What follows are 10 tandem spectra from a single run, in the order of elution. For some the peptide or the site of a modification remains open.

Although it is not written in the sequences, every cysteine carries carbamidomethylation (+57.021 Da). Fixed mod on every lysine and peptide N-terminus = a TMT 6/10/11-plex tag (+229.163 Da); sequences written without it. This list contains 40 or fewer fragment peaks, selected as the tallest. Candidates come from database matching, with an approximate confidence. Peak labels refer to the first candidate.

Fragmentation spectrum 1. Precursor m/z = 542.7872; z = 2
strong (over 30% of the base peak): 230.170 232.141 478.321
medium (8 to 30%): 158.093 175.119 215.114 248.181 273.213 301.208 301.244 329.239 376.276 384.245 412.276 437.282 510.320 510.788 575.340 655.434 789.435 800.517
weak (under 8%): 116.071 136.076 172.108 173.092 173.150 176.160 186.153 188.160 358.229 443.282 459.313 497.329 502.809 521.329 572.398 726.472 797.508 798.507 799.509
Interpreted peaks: y1 +R 175.119 | y2 +G 232.141 | b1 +V 329.239 | y1-NH3 158.093 | y2-NH3 215.114 | b2-CH4SO 412.276 | b3-CH4SO 575.340 | b5-CH4SO 789.435 | a1 301.244 | precursor-CH4SO++ 510.788 | imm(Y) 136.076 | cleaved tag 230.170
Putative peptide: VM(+15.99)YVDGR
Confidence: uncertain

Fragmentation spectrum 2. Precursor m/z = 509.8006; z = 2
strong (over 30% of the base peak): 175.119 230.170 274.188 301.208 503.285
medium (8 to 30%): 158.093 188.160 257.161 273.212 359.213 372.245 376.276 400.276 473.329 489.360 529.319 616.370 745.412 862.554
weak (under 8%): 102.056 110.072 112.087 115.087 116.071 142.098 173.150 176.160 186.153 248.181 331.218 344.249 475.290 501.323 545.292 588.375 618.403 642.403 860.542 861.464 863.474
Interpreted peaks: y1 +R 175.119 | y2 +V 274.188 | b1 +A 301.208 | b2 +A 372.245 | b3 +M 503.285 | b4 +I 616.370 | b5 +E 745.412 | y1-NH3 158.093 | y2-NH3 257.161 | a1 273.212 | a2 344.249 | a3 475.290 | a4 588.375 | imm(E) 102.056 | imm(R-NH3) 112.087 | cleaved tag 230.170
Putative peptide: AAMIEVR
Confidence: probable
Mods: only the fixed ones

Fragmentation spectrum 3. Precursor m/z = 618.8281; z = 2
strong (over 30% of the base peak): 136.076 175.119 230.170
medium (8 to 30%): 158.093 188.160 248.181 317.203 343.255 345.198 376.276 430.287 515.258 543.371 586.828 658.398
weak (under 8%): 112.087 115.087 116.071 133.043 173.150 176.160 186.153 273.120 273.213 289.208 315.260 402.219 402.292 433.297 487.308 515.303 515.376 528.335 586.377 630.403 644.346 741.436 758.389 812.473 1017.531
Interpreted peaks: y1 +R 175.119 | b1 +S 317.203 | b2 +L 430.287 | b3 +I 543.371 | b4 +D 658.398 | y1-NH3 158.093 | y2-NH3 273.120 | y5-CH4SO 515.258 | b5-CH4SO 741.436 | b6-CH4SO 812.473 | a1 289.208 | a2 402.292 | a3 515.376 | a4 630.403 | precursor-CH4SO++ 586.828 | imm(R-NH3) 112.087 | cleaved tag 230.170
Putative peptide: SLIDM(+15.99)AADR
Confidence: favoured

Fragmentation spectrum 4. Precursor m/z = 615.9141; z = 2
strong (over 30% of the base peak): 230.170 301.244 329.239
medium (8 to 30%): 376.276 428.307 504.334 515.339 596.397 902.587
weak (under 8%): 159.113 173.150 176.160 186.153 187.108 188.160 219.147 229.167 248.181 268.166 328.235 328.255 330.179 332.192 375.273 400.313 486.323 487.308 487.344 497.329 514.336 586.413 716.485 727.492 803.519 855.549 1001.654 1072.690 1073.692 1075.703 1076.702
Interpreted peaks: y1 +K 376.276 | y2 +Q 504.334 | y4 +VI 716.485 | y5 +S 803.519 | y6 +V 902.587 | b1 +V 329.239 | b2 +V 428.307 | b3 +S 515.339 | b5 +VI 727.492 | b6 +Q 855.549 | y2-H2O 486.323 | y2-NH3 487.308 | b3-H2O 497.329 | b4-H2O 596.397 | a1 301.244 | a2 400.313 | a3 487.344 | int. VS-CO 159.113 | int. VS 187.108 | cleaved tag 230.170
Putative peptide: VVSVIQK
Confidence: favoured

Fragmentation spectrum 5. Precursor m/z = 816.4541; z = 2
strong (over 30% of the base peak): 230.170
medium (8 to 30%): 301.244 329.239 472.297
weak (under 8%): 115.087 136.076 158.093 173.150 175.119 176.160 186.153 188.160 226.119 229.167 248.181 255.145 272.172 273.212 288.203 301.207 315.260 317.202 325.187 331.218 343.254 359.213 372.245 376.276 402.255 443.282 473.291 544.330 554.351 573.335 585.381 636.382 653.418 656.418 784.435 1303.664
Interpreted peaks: y1 +R 175.119 | y2 +P 272.172 | y5 +VTT 573.335 | y11 1303.664 | b1 +V 329.239 | b3 +PQ 554.351 | b4 +V 653.418 | y1-NH3 158.093 | y2-NH3 255.145 | a1 301.244 | int. PQV 325.187 | imm(Y) 136.076 | cleaved tag 230.170
Putative peptide: VPQVYNEVTTPR
Confidence: probable
Mods: only the fixed ones

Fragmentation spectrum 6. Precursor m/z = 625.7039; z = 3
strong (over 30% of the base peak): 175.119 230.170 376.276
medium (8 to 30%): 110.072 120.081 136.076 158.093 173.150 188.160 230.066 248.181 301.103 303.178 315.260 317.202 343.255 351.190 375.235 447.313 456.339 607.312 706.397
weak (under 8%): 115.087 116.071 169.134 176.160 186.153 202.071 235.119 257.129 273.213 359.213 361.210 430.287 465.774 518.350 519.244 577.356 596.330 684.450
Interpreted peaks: y1 +R 175.119 | y3 +LS 375.235 | y8++ 596.330 | b1 +L 343.255 | b2 +L 456.339 | b4 +LD 684.450 | y1-NH3 158.093 | a1 315.260 | cleaved tag 230.170
Putative peptide: LLLDNKTEDLSR
Confidence: favoured

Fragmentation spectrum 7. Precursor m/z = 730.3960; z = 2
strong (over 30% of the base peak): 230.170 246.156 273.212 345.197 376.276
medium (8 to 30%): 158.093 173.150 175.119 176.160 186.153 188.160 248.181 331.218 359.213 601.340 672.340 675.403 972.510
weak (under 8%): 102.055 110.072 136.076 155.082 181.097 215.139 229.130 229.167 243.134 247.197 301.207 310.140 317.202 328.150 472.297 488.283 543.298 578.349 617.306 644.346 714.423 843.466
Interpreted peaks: y1 +R 175.119 | y2 +A 246.156 | y4 +LE 488.283 | b1 +E 359.213 | b2 +L 472.297 | b3 +E 601.340 | b4 +L 714.423 | b5 +E 843.466 | b6 +E 972.510 | y1-NH3 158.093 | y2-NH3 229.130 | a1 331.218 | imm(E) 102.055 | cleaved tag 230.170
Putative peptide: ELELEELEAR
Confidence: secure
Mods: only the fixed ones | Species: Emiliania huxleyi

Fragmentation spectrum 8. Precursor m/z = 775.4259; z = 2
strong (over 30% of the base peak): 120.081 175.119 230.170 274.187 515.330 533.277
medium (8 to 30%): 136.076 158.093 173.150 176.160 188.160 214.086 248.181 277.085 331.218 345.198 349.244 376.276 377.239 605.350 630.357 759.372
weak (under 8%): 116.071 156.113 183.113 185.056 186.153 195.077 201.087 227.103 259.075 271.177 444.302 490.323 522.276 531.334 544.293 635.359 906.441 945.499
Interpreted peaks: y1 +R 175.119 | y5 515.330 | y6 +D 630.357 | y9 +TVD 945.499 | b1 +F 377.239 | b2 +L 490.323 | b3 +D 605.350 | y1-NH3 158.093 | y2-NH3 271.177 | a1 349.244 | imm(F) 120.081 | cleaved tag 230.170
Putative peptide: FLDTVDDGAVLR
Confidence: probable
Mods: only the fixed ones

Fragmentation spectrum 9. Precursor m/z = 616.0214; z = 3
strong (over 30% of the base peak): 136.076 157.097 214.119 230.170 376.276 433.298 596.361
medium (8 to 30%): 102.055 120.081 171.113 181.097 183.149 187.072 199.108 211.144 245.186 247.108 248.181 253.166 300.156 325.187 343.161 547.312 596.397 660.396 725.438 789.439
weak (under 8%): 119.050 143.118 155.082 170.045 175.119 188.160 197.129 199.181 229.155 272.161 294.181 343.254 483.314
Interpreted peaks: no ion series assigned
Putative peptide: unknown

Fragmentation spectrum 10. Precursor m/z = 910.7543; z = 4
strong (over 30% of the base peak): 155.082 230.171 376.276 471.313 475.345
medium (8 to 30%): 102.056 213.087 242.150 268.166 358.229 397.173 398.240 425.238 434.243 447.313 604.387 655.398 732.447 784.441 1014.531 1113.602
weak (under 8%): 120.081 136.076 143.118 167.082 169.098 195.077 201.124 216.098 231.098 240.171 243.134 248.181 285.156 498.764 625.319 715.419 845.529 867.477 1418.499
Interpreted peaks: no ion series assigned
Putative peptide: not identified

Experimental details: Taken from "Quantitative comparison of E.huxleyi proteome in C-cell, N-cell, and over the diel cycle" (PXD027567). The sample was taken from Emiliania huxleyi. Cleaved with trypsin. Spectra were recorded on Q Exactive HF using HCD fragmentation.